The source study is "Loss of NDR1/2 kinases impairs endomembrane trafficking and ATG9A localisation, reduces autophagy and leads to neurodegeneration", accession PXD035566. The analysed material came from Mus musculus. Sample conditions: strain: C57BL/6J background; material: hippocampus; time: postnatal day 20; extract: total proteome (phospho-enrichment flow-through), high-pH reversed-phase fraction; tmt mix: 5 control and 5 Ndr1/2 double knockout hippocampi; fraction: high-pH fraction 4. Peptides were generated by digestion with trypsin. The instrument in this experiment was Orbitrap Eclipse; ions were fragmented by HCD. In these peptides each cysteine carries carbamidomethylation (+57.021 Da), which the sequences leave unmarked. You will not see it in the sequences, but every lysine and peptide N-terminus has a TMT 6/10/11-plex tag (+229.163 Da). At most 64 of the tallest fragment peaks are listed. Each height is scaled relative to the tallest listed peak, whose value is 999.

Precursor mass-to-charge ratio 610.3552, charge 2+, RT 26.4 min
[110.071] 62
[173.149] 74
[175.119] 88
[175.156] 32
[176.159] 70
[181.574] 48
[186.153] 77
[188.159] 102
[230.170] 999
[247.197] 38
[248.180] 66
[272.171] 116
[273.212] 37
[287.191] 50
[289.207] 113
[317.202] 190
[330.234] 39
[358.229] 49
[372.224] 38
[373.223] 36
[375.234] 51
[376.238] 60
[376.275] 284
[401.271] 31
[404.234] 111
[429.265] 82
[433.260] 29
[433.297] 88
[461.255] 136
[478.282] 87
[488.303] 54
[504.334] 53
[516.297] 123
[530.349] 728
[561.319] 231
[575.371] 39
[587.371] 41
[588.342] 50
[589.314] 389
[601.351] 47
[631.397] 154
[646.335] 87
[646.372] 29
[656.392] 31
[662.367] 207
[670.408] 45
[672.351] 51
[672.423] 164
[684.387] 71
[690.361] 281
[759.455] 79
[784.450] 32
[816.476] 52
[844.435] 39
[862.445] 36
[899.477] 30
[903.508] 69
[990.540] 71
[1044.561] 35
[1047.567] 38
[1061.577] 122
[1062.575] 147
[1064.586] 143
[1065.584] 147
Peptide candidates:
* SSGQTPGK (99%)
Molecular formula: C46[13C]8H92N12[15N]2O17
Monoisotopic mass: 1218.6974 Da
Error: -1.3 ppm
Explained intensity: 60%
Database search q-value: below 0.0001
Organism: Mus musculus
Residues the ladder does not order: none
Matched peaks:
376.275: y1 +K
433.297: y2 +G
530.349: y3 +P
631.397: y4 +T
759.455: y5 +Q
816.476: y6 +G
903.508: y7 +S
317.202: b1 +S
404.234: b2 +S
461.255: b3 +G
589.314: b4 +Q
690.361: b5 +T
844.435: b7 +PG
672.351: b5-H2O
289.207: a1
376.238: a2
433.260: a3
561.319: a4
662.367: a5
601.351: p-H2O^2+
230.170: cleaved tag